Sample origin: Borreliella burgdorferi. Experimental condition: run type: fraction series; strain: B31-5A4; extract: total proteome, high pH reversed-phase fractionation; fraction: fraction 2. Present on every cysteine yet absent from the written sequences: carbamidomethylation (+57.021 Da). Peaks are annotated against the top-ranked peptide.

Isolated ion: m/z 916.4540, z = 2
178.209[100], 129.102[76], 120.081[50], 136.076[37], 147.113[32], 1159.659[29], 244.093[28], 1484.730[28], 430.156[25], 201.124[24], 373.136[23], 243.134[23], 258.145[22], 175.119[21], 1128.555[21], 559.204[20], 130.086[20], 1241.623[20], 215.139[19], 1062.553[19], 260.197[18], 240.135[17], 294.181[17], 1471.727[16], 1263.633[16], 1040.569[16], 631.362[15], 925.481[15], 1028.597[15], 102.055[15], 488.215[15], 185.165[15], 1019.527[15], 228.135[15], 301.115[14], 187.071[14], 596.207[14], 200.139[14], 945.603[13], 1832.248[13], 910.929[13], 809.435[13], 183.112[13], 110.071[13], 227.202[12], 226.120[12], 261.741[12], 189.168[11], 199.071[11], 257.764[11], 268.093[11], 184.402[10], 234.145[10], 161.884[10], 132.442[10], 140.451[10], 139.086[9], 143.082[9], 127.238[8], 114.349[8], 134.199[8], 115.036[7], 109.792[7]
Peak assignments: none made
Candidate: unidentified
Precursor neutral mass: 1830.893 Da